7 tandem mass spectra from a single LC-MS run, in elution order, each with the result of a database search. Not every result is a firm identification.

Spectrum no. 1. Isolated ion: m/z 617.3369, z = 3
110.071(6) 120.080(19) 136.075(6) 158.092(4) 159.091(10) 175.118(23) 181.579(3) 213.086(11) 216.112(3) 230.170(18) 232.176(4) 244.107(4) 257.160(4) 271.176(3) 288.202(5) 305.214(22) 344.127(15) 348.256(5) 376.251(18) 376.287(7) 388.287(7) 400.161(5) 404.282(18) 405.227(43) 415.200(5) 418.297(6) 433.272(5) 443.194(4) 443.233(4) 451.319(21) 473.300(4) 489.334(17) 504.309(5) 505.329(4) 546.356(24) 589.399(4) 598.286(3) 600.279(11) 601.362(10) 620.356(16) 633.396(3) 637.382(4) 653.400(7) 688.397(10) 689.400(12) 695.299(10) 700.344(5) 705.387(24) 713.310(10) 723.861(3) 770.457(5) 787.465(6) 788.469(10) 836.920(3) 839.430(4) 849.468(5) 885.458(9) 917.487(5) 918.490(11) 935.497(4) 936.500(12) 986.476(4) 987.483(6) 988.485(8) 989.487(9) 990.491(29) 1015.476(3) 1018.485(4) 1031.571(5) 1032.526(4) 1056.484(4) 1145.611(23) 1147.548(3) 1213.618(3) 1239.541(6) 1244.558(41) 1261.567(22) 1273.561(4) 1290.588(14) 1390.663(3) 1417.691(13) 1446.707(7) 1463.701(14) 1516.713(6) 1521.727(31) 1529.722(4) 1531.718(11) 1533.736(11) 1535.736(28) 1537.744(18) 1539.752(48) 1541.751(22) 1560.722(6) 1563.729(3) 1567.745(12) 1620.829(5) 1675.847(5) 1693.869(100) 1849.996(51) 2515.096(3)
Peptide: (+304.21)-VWDLFPEADK(+304.21), carrying a sodium ion in place of a proton (+21.982 Da) at an undetermined site (prob. 40%)
Ions assigned:
prec+	1849.996
b3+	705.387
y7+	1145.611
intact tag	305.214
y1+	451.319
Imm-F	120.080
b1+	404.282
y3-NH3+	620.356
Imm-W	159.091
y5+	885.458
a1+	376.287
y9+	1446.707
y3+	637.382
y6+	1032.526
y5++	443.233
y9++	723.861
b7+	1213.618

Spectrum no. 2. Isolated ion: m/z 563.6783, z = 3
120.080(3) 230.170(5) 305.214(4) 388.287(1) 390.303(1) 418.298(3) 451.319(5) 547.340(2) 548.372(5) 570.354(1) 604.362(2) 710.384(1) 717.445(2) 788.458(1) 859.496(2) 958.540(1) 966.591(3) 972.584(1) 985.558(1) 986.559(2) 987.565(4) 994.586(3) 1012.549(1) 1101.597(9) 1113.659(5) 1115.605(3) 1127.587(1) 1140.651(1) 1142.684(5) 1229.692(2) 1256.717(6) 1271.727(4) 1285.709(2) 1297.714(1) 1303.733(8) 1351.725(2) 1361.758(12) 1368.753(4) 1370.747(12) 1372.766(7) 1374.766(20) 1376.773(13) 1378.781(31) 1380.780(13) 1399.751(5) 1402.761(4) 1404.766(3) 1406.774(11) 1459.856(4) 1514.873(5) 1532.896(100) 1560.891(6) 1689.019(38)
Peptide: not identified

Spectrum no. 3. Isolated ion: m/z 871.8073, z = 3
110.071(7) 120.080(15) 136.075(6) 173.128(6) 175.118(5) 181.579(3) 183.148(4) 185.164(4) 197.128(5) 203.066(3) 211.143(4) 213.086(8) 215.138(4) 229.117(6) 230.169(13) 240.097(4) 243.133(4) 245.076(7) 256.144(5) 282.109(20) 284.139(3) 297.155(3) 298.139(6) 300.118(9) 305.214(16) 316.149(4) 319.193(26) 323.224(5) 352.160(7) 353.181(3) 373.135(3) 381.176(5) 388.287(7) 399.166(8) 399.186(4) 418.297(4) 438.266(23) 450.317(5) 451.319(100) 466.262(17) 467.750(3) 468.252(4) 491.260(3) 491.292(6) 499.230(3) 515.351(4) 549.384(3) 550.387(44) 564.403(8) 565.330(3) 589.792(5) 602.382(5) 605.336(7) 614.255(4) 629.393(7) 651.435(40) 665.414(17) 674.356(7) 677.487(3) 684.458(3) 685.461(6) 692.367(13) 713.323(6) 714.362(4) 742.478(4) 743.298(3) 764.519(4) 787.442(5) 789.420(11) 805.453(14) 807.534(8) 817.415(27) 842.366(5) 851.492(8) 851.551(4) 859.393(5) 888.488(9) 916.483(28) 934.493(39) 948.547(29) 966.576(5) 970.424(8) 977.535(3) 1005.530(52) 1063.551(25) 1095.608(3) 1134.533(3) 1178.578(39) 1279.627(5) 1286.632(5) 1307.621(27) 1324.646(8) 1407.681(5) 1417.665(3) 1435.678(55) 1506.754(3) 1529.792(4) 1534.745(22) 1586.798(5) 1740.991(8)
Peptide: (+304.21)-WNSLEAPDSVLFPWDVK(+304.21) as its M+2 isotope (prob. 99%)
Ions assigned:
y1+	451.319
b6+	1005.530
y2+	550.387
b5+	934.493
y5+	948.547
b5-H2O+	916.483
int PDS-H2O	282.109
y5-NH3++	466.262
y3+	665.414
intact tag	305.214
Imm-F	120.080
b4+	805.453
b3+	692.367
int PDS	300.118
int PWD	399.166
y4+	851.492
b2+	605.336
b3-H2O+	674.356
int EAP	298.139
b1+	491.292
b4-H2O+	787.442
b9-H2O+	1286.632
int PDSV	399.186
y6+	1095.608
a6+	977.535

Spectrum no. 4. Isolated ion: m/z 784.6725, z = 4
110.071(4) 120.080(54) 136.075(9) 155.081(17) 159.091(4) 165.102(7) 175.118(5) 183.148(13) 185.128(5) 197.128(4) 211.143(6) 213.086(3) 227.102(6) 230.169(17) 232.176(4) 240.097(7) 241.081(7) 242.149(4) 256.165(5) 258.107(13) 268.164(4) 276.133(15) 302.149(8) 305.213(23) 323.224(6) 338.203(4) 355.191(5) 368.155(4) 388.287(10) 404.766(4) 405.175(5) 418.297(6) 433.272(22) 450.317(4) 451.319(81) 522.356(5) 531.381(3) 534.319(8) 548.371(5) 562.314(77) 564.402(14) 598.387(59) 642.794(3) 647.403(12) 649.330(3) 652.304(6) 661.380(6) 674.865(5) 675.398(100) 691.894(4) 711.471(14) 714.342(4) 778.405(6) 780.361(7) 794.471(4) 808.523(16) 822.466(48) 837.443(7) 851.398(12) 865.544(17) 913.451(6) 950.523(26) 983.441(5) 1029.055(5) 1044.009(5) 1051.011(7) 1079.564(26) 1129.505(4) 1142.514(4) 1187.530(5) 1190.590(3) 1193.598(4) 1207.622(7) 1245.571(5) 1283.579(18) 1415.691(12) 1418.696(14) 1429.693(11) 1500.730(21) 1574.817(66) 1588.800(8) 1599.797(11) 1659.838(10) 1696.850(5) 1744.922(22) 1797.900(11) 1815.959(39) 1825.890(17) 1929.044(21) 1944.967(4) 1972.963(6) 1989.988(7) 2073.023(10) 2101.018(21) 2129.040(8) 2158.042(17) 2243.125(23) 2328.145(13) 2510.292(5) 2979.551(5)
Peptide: (+304.21)-QEIFQEQLAAVPEFQGLGPLFK(+304.21) and a calcium ion in place of two protons (+37.947 Da), position not fixed by the fragments (prob. 90%)
Ions assigned:
b3+	675.398
y1+	451.319
b2+	562.314
y11+	1574.817
y2+	598.387
Imm-F	120.080
b4+	822.466
y14+	1815.959
b6+	1079.564
b5+	950.523
intact tag	305.213
b1+	433.272
y13+	1744.922
b15+	2101.018
y15+	1929.044
y5+	865.544
int GP	155.081
b13+	1825.890
b16+	2158.042
y4+	808.523
int FQ	276.133
y3+	711.471
int PL-CO	183.148
b18+	2328.145
int QE	258.107
a3+	647.403
a13+	1797.900
a15+	2073.023
a2+	534.319
int QE-H2O	240.097
y12++	837.443
b7+	1207.622
int PL	211.143
b14+	1972.963
int LAA	256.165
y16++	1029.055
int FQE	405.175
int LA	185.128
a14+	1944.967
int VP	197.128
int AVP	268.164
y4++	404.766
a4+	794.471
int QL	242.149
b7-NH3+	1190.590

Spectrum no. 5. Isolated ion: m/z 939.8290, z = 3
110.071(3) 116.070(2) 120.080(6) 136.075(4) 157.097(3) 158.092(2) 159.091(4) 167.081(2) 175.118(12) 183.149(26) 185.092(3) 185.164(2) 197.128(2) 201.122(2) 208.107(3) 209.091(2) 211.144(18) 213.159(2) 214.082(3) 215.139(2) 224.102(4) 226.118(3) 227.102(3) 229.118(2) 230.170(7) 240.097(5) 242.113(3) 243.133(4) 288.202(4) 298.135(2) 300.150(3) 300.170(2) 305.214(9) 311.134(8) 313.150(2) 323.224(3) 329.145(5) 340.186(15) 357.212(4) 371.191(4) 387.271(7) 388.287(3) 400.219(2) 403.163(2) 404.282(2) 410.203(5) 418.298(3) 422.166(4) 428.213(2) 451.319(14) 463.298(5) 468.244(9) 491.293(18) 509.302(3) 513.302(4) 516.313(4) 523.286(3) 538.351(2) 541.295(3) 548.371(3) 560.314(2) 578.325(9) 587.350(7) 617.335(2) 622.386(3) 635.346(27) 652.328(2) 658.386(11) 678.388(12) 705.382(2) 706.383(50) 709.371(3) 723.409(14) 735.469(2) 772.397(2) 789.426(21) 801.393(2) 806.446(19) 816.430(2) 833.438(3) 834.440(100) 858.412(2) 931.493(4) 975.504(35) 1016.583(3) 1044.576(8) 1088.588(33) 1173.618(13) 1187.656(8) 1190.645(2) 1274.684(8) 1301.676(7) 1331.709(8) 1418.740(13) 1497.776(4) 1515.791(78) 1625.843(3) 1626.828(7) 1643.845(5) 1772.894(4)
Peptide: (+304.21)-WSGAQPLEQPSGSVLWMAAEVIR as its M+1 isotope (prob. 99%)
Ions assigned:
b5+	834.440
y14+	1515.791
b4+	706.383
y8+	975.504
y9+	1088.588
b3+	635.346
int PL-CO	183.149
y7+	789.426
a5+	806.446
int PL	211.144
b1+	491.293
int PLE	340.186
b8+	1173.618
y13+	1418.740
a4+	678.388
y1+	175.118
y6+	658.386
int QPLE	468.244
intact tag	305.214
b2+	578.325
y11+	1274.684
y12+	1331.709
b7+	1044.576
y10+	1187.656
y15-NH3+	1626.828
y5+	587.350
y3+	387.271
b9+	1301.676
y15+	1643.845
a1+	463.298
int PSGS	329.145
int LEQ	371.191
int PSG-H2O	224.102
y4+	516.313
int GSVL	357.212
y16+	1772.894
y14-H2O+	1497.776
int LE	243.133
Imm-W	159.091
b6+	931.493
y2+	288.202
int PS	185.092
y15-H2O+	1625.843
int PSGSVL	541.295
int QP	226.118
a7+	1016.583
int PS-CO	157.097
int PSG	242.113
int VL-CO	185.164
b3-H2O+	617.335
int QPS	313.150
int PSGSV	428.213
b2-H2O+	560.314
int LW	300.170
int MAAE	403.163
y1-NH3+	158.092
y7-NH3+	772.397
int EV	229.118
b5-H2O+	816.430
int PS-H2O	167.081
int VL	213.159
int LE-CO	215.139
int EV-CO	201.122
int PLEQPS	652.328

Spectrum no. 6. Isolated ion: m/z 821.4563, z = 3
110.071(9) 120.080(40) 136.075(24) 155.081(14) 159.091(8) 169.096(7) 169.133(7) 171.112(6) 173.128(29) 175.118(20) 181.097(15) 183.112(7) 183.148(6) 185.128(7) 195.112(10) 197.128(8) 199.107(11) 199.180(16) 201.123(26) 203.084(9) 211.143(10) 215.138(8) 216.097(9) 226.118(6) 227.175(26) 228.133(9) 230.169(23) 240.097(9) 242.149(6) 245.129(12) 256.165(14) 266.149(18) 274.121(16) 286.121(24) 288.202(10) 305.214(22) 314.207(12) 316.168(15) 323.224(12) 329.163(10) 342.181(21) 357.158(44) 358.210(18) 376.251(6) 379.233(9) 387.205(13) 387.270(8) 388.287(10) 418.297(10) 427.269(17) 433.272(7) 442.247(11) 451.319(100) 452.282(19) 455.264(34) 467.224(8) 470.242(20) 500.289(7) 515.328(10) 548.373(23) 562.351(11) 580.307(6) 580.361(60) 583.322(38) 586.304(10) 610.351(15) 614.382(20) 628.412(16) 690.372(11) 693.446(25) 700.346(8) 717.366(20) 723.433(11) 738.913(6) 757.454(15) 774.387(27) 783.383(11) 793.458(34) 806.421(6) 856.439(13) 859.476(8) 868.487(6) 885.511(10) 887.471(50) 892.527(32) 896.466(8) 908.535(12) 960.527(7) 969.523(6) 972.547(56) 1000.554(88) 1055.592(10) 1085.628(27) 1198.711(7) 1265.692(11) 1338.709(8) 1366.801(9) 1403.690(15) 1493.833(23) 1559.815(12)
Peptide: ILMAAPGMAIPPFIMNTLEK(+304.21) (prob. 90%)
Ions assigned:
y1+	451.319
y2+	580.361
int APGM	357.158
Imm-F	120.080
int IPPF	455.264
b2+	227.175
y3+	693.446
int PGM	286.121
y10+	1493.833
intact tag	305.214
int PPF	342.181
int PGMAI	470.242
int PFI	358.210
a2+	199.180
int MAA	274.121
int LMA	316.168
int LMAA	387.205
b9+	856.439
y5+	908.535
y2-H2O+	562.351
int PPFIM	586.304
int AIPP	379.233
int PPFIMN	700.346
b5+	500.289
y10-NH3++	738.913
int APG	226.118
b10+	969.523

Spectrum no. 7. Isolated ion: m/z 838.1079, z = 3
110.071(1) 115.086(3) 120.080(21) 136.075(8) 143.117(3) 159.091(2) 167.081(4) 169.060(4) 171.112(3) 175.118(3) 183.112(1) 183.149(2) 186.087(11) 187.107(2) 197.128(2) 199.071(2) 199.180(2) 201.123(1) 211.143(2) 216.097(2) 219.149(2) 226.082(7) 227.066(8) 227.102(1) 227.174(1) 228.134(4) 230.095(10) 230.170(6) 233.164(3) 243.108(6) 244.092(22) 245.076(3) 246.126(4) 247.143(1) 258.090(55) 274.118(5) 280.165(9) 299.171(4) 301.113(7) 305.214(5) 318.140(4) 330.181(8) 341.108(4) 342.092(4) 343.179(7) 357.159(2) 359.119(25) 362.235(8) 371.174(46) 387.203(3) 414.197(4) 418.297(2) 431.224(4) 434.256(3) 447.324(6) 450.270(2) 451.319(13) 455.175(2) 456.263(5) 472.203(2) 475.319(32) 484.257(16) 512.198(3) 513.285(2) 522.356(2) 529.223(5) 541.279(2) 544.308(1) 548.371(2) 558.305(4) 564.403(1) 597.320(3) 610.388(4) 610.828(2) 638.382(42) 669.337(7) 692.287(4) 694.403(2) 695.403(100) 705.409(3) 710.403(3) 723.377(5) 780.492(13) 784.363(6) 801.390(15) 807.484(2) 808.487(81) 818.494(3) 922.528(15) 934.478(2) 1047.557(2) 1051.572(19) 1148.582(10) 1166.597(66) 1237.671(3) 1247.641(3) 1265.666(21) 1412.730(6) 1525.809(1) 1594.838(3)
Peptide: (+304.21)-GLYGINEDVFLSVPC(+57.02)ILGQN (prob. 99%)
Ions assigned:
b4+	695.403
b5+	808.487
b8+	1166.597
int PC(+57.02)	258.090
int PC(+57.02)I	371.174
b3+	638.382
b2+	475.319
int NED	359.119
y2-NH3+	244.092
Imm-F	120.080
b9+	1265.666
b7+	1051.572
int PC(+57.02)IL	484.257
y7+	801.390
b6+	922.528
a5+	780.492
int GQ	186.087
b8-H2O+	1148.582
int PC(+57.02)-CO	230.095
b1+	362.235
int ED-H2O	227.066
Imm-Y	136.075
int PC(+57.02)ILGQ	669.337
y3-NH3+	301.113
y2-H2O+	243.108
a2+	447.324
y7-NH3+	784.363
b10+	1412.730
intact tag	305.214
y4+	431.224
y4-NH3+	414.197
int NED-H2O	341.108
a3+	610.388
int LGQ	299.171
y3+	318.140
int IN	228.134
int ED	245.076
int GI-CO	143.117
y11+	1247.641
a9+	1237.671
int GI	171.112
int C(+57.02)IL	387.203
b12-H2O+	1594.838
int PC(+57.02)ILG	541.279
int VPC(+57.02)	357.159
int VF-CO	219.149
int INED	472.203
int IL-CO	199.180
int VP	197.128
int SV	187.107
int VF	247.143
y5+	544.308
int IL	227.174
int LS-H2O	183.112
b11+	1525.809
int LS	201.123

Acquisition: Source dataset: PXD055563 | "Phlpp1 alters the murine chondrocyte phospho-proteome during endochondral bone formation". Sample from Mus musculus. The study asks whether the phosphatases Phlpp1 and Phlpp2 regulate endochondral ossification and how their loss changes chondrocyte signaling. Chondrocytes from wild type, Phlpp1-/-, Phlpp2-/- and Phlpp1/2 double knockout mice were profiled by TMTpro-multiplexed total and phospho-proteomics, alongside transcriptomics. The sample: material: chondrocytes; extract: total protein (unenriched); fraction: 11. The proteins underwent trypsin digestion. The instrument was Orbitrap Fusion Lumos.